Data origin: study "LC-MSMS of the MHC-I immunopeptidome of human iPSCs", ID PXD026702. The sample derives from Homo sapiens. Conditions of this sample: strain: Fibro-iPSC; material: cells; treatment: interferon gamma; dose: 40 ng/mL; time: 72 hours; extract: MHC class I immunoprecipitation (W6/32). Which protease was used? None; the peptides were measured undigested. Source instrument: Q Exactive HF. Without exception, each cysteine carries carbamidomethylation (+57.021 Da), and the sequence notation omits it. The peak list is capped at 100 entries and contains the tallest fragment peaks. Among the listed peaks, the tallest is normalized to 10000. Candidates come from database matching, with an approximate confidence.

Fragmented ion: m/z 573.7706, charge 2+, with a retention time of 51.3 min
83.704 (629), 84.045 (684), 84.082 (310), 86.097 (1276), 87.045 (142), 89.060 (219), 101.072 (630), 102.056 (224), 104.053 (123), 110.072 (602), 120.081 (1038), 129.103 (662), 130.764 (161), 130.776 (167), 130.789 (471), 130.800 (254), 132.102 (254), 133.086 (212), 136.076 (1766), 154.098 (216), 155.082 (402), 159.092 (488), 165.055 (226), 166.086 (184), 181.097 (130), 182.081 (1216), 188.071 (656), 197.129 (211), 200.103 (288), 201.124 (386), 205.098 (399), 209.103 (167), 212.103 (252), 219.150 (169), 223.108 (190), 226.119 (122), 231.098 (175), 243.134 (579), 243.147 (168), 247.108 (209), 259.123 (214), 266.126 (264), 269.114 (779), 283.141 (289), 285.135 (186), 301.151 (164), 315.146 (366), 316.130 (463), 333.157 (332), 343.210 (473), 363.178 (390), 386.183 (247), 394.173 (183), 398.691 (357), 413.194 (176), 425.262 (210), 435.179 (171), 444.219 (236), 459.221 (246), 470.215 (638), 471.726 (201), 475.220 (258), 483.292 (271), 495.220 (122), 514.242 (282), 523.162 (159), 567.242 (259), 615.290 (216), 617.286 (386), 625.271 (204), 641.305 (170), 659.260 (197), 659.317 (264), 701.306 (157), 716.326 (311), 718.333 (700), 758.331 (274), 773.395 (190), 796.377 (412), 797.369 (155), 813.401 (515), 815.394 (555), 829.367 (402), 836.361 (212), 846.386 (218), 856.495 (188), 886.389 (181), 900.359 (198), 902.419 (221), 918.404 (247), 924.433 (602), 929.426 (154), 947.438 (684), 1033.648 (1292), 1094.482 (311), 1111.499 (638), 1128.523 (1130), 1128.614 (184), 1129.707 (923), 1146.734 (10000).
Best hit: QATQTFHQW (99%)
PTMs: none | Precursor mass error: +1.1 ppm | Intensity explained: 25% | Backbone bonds with an ion: 7 of 8 | Protein match: Protein enabled homolog (ENAH, Q8N8S7) | Protein's organism: Homo sapiens | Observed mass: 1145.527 Da
Marked peaks: y1+ = 205.098 | y2+ = 333.157 | y3+ = 470.215 | y4+ = 617.286 | y5+ = 718.333 | y6+ = 846.386 | y7+ = 947.438 | b2+ = 200.103 | b3+ = 301.151 | b8++ = 471.726 | y2-H2O+ = 315.146 | y2-NH3+ = 316.130 | y5-NH3+ = 701.306 | y6-NH3+ = 829.367 | y7-H2O+ = 929.426 | b3-H2O+ = 283.141 | b6-H2O+ = 659.317 | b7-H2O+ = 796.377 | b7-H2O++ = 398.691 | b8-H2O+ = 924.433 | a1+ = 101.072 | int TFH = 386.183 | int FHQ = 413.194 | int QTFH = 514.242 | Q-NH3 immonium = 84.045 | H immonium = 110.072 | F immonium = 120.081 | W immonium = 159.092